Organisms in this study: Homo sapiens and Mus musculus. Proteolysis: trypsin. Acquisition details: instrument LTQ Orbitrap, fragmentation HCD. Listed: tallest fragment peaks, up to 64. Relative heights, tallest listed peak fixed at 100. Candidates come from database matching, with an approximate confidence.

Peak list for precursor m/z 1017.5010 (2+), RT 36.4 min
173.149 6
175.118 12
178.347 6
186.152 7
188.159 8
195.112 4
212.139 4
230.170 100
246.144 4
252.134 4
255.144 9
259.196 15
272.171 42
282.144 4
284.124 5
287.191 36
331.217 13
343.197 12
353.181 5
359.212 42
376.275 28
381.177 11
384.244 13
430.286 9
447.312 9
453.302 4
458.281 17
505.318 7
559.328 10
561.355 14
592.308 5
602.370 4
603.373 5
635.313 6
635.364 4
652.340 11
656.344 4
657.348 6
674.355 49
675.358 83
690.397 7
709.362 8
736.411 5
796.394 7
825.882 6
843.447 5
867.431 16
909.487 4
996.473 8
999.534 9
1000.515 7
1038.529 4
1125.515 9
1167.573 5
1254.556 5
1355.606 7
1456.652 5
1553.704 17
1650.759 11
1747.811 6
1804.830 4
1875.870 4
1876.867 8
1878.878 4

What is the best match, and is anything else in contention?
(tmt)-GPPPTTEEEASGPPGEPR [high, 99%]

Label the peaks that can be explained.
230.170: tag ion
272.171: y2
287.191: b1
1553.704: y15
867.431: y9
259.196: a1
384.244: b2
175.118: y1
1650.759: y16
652.340: y6
381.177: int. PPGE
255.144: y2-NH3
1125.515: y11
996.473: y10
709.362: y7
1355.606: y13
796.394: y8
825.882: y16^2
635.313: y6-NH3
1747.811: y17
284.124: int. PGE
1167.573: b9
1456.652: y14
1254.556: y12
453.302: a3
252.134: int. GPP
909.487: b7
1038.529: b8

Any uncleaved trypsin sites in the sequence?
Missed sites: 0.